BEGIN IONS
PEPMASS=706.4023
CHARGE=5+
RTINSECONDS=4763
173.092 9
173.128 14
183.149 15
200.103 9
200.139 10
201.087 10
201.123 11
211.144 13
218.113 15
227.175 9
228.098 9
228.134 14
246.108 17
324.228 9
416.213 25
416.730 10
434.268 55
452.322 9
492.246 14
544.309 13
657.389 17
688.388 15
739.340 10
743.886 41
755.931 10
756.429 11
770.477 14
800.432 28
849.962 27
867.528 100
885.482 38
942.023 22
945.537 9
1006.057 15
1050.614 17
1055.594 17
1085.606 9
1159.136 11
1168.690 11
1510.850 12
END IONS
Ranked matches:
  [+57.0215]-TSFFQALSIPTKISKGTIEIINDVPILKPGDK | 0.35
Measured neutral mass: 3526.975 Da
Assignments: y8 = 867.528 | y8²⁺ = 434.268 | y4 = 416.213 | b2 = 246.108 | y6 = 657.389 | a2 = 218.113 | y7 = 770.477 | y5 = 544.309 | b6 = 739.340 | internal PILK = 452.322 | b2-H2O = 228.098 | internal PIL = 324.228

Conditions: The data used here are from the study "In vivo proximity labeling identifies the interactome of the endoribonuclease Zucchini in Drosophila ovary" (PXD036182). Organism: Drosophila melanogaster. Protein digestion was performed with trypsin. Which instrument and fragmentation? Orbitrap Eclipse and HCD.